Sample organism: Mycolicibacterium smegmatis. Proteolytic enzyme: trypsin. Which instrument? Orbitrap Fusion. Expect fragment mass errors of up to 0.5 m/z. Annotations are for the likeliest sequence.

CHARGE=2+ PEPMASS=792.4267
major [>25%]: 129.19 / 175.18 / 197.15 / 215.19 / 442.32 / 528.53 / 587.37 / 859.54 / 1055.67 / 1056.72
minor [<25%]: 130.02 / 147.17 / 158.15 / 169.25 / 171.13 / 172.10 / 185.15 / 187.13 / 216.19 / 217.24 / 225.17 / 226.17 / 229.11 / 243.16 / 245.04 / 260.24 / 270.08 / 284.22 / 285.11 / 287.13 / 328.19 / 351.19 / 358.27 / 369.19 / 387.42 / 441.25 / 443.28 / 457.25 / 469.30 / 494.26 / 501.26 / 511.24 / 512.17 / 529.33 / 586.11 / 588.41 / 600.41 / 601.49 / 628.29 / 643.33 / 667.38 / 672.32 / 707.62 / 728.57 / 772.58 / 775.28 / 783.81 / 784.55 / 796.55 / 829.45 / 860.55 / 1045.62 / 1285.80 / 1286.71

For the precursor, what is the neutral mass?
Applying (m/z − 1.00728) × 2 yields 1582.839 Da.

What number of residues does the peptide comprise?
15 residues long.

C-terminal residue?
It is lysine (K).

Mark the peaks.
| m/z | ion |
|---|---|
| 147.17 | y1 |
| 260.24 | y2 |
| 587.37 | y5 |
| 772.58 | y7 |
| 859.54 | y8 |
| 1055.67 | y10 |
| 528.53 | y10++ |
| 586.11 | y11++ |
| 243.16 | b2 |
| 129.19 | y1-H2O |
| 225.17 | b2-H2O |
| 511.24 | b5-H2O |
| 215.19 | a2 |
| 501.26 | a5 |
| 588.41 | y5 M+1 |
| 860.55 | y8 M+1 |
| 1056.72 | y10 M+1 |

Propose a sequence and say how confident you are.
ELGNDPVSGKPMVIK - almost certain

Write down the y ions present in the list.
y1, y2, y5, y7, y8, y10 and y11.

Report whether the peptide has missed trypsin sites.
Missed sites: 0.